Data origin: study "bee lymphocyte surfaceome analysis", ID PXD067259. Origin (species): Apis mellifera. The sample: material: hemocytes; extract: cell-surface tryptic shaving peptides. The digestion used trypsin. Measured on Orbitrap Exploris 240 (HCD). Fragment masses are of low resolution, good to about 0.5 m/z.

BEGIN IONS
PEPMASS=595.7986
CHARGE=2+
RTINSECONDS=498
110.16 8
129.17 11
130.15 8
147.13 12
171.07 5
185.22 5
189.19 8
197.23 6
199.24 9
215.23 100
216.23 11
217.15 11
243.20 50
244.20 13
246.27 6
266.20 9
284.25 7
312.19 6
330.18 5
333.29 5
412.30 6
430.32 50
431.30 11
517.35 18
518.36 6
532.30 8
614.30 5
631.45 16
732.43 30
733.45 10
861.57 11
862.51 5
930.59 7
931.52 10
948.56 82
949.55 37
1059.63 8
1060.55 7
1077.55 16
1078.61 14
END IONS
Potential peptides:
* IESETNSPSVK (0.99)
Mods: none
Calculated mass: 1189.5826 Da
Error: +0.0 ppm
Bonds covered: 10 of 10
Species: Apis mellifera
Measured neutral mass: 1189.583 Da
Peak labels:
y1-H2O	129.17
y1	147.13
a2	215.23
b2	243.20
y2	246.27
b3-H2O	312.19
b3	330.18
y3	333.29
y4-H2O	412.30
y4	430.32
y5	517.35
y5 13C	518.36
a5	532.30
y6-NH3	614.30
y6	631.45
y7	732.43
y7 13C	733.45
y8	861.57
y8 13C	862.51
y9-H2O	930.59
y9-NH3	931.52
y9	948.56
y9 13C	949.55
y10-H2O	1059.63
y10	1077.55
y10 13C	1078.61